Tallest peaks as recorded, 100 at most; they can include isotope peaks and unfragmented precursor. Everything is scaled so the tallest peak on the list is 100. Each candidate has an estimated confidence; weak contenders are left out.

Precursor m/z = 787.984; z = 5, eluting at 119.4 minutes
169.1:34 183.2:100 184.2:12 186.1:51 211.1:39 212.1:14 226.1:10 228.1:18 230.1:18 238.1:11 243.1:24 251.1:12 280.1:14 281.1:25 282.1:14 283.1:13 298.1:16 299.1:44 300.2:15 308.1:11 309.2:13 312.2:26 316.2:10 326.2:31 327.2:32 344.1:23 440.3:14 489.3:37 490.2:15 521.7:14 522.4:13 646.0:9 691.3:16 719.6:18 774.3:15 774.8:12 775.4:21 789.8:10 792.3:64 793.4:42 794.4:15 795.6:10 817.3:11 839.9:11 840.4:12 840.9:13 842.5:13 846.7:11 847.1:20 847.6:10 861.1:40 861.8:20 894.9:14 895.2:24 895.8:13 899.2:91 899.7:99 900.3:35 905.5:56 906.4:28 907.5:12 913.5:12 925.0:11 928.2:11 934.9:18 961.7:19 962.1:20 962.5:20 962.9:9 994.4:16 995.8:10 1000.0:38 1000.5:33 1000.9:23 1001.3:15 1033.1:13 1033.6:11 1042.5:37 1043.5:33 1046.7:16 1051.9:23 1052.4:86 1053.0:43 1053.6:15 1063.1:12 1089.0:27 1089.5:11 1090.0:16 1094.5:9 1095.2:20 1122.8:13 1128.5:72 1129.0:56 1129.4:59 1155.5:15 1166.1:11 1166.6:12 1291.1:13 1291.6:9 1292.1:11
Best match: ANGTPITQGVDTSNPTKEGNKFMASSFLHLTSDQWR
Match probability: 99%
Elemental formula: C170H263N49O57S; Calculated mass: 3934.8908 Da; Backbone bonds with an ion: 17 of 35; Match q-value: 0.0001; From protein: Ig lambda-2 chain C region (Iglc2, P01844); Precursor neutral mass: 3934.884 Da; Order not shown by the fragments: A1-N2, P5-I6, T7-G9, D11-S13, P15-E18, N20-K21, M23-L28, S32-D33, Q34-R36
Explained peaks: b2-NH3 (169.1) | b2 (186.1) | b3-NH3 (226.1) | b3 (243.1) | a4 (316.2) | b4-H2O (326.2) | b4 (344.1) | y3 (489.3) | y3 iso1 (490.2) | y8^2 (521.7) | y5 (691.3) | y6 (792.3) | y6 iso1 (793.4) | y14^2 (839.9) | b9 (840.4) | y22^3 (861.1) | y23^3 (899.2) | y7 (905.5) | y15^2 (913.5) | b19^2 (934.9) | y26^3 (1000.0) | y8 (1042.5) | y18^2 (1063.1) | y30^3 (1128.5) | y9 or b12 (1155.5) | y22^2 (1291.1)

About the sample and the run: Biological source: Mus musculus. Digestion of the proteins employed trypsin. Expect fragment mass errors of up to 0.5 m/z.